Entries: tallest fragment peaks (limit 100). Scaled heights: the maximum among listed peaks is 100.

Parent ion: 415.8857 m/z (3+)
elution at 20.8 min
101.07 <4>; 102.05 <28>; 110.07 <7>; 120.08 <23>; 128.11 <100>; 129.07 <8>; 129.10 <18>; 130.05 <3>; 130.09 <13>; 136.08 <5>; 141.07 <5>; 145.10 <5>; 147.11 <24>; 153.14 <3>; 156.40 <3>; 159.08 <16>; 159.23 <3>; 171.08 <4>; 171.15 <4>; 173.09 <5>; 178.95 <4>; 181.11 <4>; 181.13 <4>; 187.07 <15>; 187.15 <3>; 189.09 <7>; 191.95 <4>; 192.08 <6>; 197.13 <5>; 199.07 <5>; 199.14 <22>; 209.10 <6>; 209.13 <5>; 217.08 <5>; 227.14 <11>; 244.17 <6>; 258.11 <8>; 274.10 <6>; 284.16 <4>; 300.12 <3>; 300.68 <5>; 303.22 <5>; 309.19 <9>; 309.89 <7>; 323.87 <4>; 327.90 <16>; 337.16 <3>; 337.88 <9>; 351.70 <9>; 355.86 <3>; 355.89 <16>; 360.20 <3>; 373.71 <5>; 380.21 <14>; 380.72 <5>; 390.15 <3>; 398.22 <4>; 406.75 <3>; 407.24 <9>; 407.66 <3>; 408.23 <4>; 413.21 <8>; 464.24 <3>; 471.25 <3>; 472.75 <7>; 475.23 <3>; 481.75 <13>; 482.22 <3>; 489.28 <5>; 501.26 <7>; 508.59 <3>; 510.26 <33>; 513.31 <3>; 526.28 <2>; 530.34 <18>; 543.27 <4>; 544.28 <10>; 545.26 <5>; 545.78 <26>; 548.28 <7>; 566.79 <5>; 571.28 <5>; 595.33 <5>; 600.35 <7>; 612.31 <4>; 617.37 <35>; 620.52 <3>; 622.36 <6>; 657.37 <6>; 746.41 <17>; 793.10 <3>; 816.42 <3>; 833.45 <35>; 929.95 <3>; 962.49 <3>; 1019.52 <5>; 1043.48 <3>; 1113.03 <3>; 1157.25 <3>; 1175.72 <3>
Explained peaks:
| m/z | ion |
|---|---|
| 147.11 | y1 +K |
| 303.22 | y2 +R |
| 530.34 | y4 +NL |
| 617.37 | y5 +S |
| 309.19 | y5++ |
| 746.41 | y6 +E |
| 373.71 | y6++ |
| 833.45 | y7 +S |
| 962.49 | y8 +E |
| 481.75 | y8++ |
| 1019.52 | y9 +G |
| 510.26 | y9++ |
| 545.78 | y10++ +A |
| 227.14 | b2 +(ac)-LA |
| 284.16 | b3 +G |
| 413.21 | b4 +E |
| 129.10 | y1-H2O |
| 130.09 | y1-NH3 |
| 513.31 | y4-NH3 |
| 600.35 | y5-NH3 |
| 300.68 | y5-NH3++ |
| 816.42 | y7-NH3 |
| 408.23 | y7-H2O++ |
| 472.75 | y8-H2O++ |
| 501.26 | y9-H2O++ |
| 209.13 | b2-H2O |
| 482.22 | b5-H2O |
| 128.11 | a1 |
| 199.14 | a2 |
| 101.07 | AG-CO internal |
| 129.07 | AG internal |
| 159.08 | GE-CO internal |
| 187.07 | GE internal |
| 189.09 | ES-CO internal |
| 199.07 | ES-H2O internal |
| 217.08 | ES internal |
| 258.11 | AGE internal |
| 274.10 | GES internal |
| 102.05 | imm E |
Top candidate: (ac)-LAGESESNLRK - confident, 99%
Mods: acetylation on the N-terminus
Monoisotopic mass: 1244.6361 Da
Share of listed intensity explained: 63%
Bonds covered: 9 of 10
Protein match: Transitional endoplasmic reticulum ATPase (VCP, P55072)
Position in protein: 278-288
Taxon: Homo sapiens
Measured neutral mass: 1244.635 Da
Order not fixed by the main ion series: N8-L9

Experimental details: Sample organism: Homo sapiens. The sample was digested using trypsin. Which fragmentation method? HCD.